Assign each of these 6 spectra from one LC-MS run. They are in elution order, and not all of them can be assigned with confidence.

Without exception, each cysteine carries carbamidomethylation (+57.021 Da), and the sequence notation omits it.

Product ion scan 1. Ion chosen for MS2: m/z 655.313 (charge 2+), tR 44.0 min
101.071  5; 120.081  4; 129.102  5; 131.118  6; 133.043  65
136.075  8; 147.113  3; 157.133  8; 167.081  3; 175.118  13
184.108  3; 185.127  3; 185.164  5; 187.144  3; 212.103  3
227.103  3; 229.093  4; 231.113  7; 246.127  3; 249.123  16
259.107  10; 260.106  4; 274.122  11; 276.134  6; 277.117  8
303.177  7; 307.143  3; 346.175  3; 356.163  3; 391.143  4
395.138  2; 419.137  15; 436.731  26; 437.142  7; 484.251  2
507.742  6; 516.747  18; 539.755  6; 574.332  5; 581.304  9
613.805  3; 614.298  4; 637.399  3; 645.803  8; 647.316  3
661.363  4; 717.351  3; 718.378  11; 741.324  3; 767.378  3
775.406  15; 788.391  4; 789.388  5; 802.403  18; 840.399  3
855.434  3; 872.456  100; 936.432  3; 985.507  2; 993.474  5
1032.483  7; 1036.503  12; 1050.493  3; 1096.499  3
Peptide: QMIM[Oxidation]AADVEQR as its M+2 isotope
Match probability: 50%
Fragment matches: 101.071 a1; 175.118 y1; 260.106 b2; 303.177 y2; 356.163 b3-17; 717.351 y6; 788.391 y7; 789.388 y7 iso1

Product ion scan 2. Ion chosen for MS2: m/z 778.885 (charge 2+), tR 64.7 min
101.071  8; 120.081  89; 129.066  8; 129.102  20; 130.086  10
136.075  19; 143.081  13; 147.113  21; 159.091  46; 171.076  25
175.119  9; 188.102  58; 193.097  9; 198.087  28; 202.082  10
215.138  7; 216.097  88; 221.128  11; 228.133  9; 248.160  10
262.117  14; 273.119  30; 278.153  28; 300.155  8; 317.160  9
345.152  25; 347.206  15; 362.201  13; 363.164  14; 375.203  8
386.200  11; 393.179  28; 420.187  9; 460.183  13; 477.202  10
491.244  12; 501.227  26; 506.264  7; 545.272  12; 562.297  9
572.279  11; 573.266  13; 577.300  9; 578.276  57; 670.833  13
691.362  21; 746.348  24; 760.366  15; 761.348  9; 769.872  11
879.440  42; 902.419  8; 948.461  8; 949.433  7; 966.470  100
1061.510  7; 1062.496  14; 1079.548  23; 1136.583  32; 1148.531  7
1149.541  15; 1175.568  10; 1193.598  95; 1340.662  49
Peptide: NTFGGLSTSISENTK as its M+1 isotope
Match probability: 99%
Backbone bonds with an ion: 12 of 14
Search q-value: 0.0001
Order not shown by the fragments: N1-T2, T8-S9
Fragment matches: 120.081 imm F; 129.102 y1-18; 130.086 y1-17; 147.113 y1; 188.102 a2; 198.087 b2-18; 216.097 b2; 228.133 internal-GGL; 248.160 y2; 262.117 internal-FGG; 345.152 b3-18; 362.201 y3; 363.164 b3; 375.203 internal-FGGL; 420.187 b4; 460.183 b5-17; 477.202 b5; 491.244 y4; 572.279 b6-18; 573.266 b6-17; 578.276 y5; 670.833 y13(2+); 691.362 y6; 760.366 b8-18; 761.348 b8-17; 769.872 precursor-17(2+); 879.440 y8; 948.461 y9-18; 949.433 y9-17; 966.470 y9; 1079.548 y10; 1136.583 y11; 1193.598 y12; 1340.662 y13

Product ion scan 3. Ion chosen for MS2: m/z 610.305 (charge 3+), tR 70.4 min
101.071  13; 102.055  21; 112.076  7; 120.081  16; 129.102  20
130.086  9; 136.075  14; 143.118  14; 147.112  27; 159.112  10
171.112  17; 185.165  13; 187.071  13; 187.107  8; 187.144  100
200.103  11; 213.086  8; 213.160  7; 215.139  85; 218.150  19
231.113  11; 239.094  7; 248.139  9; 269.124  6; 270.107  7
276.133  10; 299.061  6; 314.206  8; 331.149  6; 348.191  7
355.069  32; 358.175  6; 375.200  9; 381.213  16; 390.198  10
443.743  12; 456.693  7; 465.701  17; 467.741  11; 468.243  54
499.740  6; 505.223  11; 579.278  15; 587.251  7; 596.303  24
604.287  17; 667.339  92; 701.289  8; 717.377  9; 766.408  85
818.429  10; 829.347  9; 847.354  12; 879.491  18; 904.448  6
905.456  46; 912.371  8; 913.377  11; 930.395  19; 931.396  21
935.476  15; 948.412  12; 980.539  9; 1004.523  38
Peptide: QFVNDGGETLVAQSYAK as its M+2 isotope
Match probability: 99%
Backbone bonds with an ion: 11 of 16
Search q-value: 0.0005
Order not shown by the fragments: Q1-F2, N4-E8
Fragment matches: 101.071 a1; 102.055 imm E; 120.081 imm F; 129.102 y1-18; 130.086 y1-17; 136.075 imm Y; 143.118 internal-VA-28; 147.112 y1; 171.112 internal-VA; 185.165 internal-LV-28; 187.071 internal-GE; 187.144 internal-TL-28; 200.103 internal-AQ; 213.160 internal-LV; 215.139 internal-TL; 218.150 y2; 248.139 a2; 276.133 b2; 314.206 internal-TLV; 358.175 b3-17; 375.200 b3; 381.213 y3; 468.243 y4; 579.278 y5-17; 587.251 b5-17; 596.303 y5; 667.339 y6; 701.289 b7-17; 766.408 y7; 829.347 b8-18; 847.354 b8; 879.491 y8; 930.395 b9-18; 931.396 b9-18 iso1; 948.412 b9; 980.539 y9

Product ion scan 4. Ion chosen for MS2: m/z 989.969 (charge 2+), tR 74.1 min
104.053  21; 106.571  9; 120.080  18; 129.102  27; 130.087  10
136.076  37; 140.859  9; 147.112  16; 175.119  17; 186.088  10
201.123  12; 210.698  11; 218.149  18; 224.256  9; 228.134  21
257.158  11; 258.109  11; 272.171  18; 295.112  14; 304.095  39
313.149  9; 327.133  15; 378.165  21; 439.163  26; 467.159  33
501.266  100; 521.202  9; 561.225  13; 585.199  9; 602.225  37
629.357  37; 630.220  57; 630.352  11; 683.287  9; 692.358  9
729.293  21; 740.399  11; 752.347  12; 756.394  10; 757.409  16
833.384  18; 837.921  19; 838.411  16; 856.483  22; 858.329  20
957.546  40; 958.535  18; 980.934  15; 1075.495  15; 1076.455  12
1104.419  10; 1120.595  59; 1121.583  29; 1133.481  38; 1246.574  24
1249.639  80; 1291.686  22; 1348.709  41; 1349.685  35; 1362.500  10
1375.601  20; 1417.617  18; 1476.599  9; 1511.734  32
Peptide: N[Deamidated]GMYYVEYTVQKPGEAK as its M+1 isotope
Match probability: 90%
Backbone bonds with an ion: 11 of 16
Order not shown by the fragments: N1-M3, Y8-T9, P13-E15
Fragment matches: 104.053 imm M; 129.102 y1-18; 130.087 y1-17; 136.076 imm Y; 147.112 y1; 201.123 y2-17; 218.149 y2; 228.134 internal-VQ; 257.158 internal-QK; 258.109 internal-GEA; 295.112 internal-MY; 304.095 b3; 327.133 internal-YY; 439.163 a4; 467.159 b4; 501.266 y5; 602.225 a5; 629.357 y6; 630.220 b5; 729.293 b6; 740.399 y7-17; 756.394 y13(2+); 757.409 y7; 837.921 y14(2+); 856.483 y8; 858.329 b7; 1104.419 b9-18; 1120.595 y10; 1249.639 y11; 1348.709 y12

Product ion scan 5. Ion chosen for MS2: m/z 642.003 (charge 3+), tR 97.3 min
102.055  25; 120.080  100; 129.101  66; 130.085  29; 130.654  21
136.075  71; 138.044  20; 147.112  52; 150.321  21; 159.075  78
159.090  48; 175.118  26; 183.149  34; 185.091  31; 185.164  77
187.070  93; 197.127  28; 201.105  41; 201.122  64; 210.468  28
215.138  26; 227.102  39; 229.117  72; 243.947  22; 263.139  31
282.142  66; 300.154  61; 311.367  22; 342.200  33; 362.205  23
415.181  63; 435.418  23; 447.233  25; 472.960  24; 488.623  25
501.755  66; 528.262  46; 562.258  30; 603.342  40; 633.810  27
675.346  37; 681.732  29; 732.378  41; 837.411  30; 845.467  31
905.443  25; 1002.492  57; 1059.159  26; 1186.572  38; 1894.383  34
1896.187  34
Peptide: N[Deamidated]ALDLLPPSPMVLDNWK
Match probability: 95%
Backbone bonds with an ion: 11 of 16
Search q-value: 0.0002
Order not shown by the fragments: N1-A2, L6-P7, P8-S9, M11-V12, N15-W16
Fragment matches: 129.101 y1-18; 130.085 y1-17; 147.112 y1; 159.075 a2; 159.090 imm W; 185.091 internal-PS; 187.070 b2; 201.122 internal-LD-28; 229.117 internal-LD; 282.142 b3-18; 300.154 b3; 342.200 internal-LDL; 415.181 b4; 447.233 y3; 501.755 y8(2+); 528.262 b5; 562.258 y4; 633.810 y11-17(2+); 675.346 y5; 905.443 y7; 1002.492 y8; 1186.572 y10

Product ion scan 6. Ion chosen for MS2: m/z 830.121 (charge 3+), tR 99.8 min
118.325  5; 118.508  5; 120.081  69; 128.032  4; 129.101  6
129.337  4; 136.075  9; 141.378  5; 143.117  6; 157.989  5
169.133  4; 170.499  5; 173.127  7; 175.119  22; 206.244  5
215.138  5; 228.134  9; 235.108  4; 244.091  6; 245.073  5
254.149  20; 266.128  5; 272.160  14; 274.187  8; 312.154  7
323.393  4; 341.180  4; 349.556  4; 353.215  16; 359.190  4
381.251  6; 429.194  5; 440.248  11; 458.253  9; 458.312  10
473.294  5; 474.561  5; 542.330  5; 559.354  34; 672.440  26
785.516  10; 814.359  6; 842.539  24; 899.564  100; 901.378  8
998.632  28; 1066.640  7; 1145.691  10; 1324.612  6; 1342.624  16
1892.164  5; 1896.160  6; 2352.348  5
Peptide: GLTVSPVDTTGAGDAFVGGLLTALVR as its M+1 isotope
Match probability: 90%
Backbone bonds with an ion: 12 of 25
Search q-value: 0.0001
Order not shown by the fragments: G1-T3, V4-S5, P6-A15, A23-L24
Fragment matches: 120.081 imm F; 143.117 a2; 175.119 y1; 215.138 internal-LT; 228.134 internal-GGL; 244.091 internal-AGD; 254.149 b3-18; 272.160 b3; 274.187 y2; 312.154 internal-PVD; 353.215 b4-18; 440.248 b5-18; 458.253 b5; 458.312 y4; 542.330 y5-17; 559.354 y5; 672.440 y6; 785.516 y7; 842.539 y8; 899.564 y9; 998.632 y10; 1145.691 y11; 1324.612 b15-18; 1342.624 b15

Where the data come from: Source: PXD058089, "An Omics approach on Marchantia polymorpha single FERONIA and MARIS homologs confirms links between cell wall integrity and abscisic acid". Sample: Marchantia polymorpha. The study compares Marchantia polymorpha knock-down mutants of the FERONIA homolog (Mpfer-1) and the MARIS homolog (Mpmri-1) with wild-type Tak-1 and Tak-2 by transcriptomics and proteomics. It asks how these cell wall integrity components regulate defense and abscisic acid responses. Sample conditions: run type: fraction series; material: thallus with rhizoids; pooled conditions: Tak-1, Tak-2, Mpfer-1, Mpmri-1; extract: strong cation exchange fractionation; fraction: SCX fraction 5. Protein cleavage by trypsin. Mass spectrometer: Q Exactive Plus. Fragmentation method: HCD.